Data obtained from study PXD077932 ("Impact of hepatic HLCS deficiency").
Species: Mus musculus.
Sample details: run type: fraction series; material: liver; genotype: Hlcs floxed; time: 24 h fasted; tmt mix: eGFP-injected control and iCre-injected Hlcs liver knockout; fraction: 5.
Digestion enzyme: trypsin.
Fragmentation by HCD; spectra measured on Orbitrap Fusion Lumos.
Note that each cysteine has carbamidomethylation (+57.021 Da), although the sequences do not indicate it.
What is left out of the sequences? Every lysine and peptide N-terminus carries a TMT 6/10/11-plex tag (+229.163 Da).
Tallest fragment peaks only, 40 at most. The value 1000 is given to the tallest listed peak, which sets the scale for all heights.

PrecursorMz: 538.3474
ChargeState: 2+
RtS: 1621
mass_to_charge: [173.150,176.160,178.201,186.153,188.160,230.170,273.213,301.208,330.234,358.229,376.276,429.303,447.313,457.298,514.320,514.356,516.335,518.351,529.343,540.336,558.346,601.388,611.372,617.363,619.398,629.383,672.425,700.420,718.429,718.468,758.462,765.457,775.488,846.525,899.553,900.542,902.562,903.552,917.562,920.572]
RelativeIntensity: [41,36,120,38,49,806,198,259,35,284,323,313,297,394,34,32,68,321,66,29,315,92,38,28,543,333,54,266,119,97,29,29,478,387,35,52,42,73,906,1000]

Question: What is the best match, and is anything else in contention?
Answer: AGVTAAK (confidence 0.99)

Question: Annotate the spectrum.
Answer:
- intact tag, 230.17
- y(4)+, 619.40
- y(6)+, 775.49
- b(3)+, 457.30
- b(5)+, 629.38
- y(1)+, 376.28
- y(3)+, 518.35
- b(4)+, 558.35
- a(3)+, 429.30
- y(2)+, 447.31
- b(2)+, 358.23
- b(6)+, 700.42
- b(1)+, 301.21
- a(1)+, 273.21
- y(5)+, 718.47
- y(4)-H2O+, 601.39
- parent-H2O++, 529.34
- a(6)+, 672.43
- b(5)-H2O+, 611.37
- a(2)+, 330.23
- y(6)-NH3+, 758.46
- b(4)-H2O+, 540.34

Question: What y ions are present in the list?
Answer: y1, y2, y3, y4, y5 and y6.

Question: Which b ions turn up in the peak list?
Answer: b1, b2, b3, b4, b5 and b6.

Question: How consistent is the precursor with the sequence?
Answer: The error is 0.0 ppm relative to the theoretical m/z of 538.3474.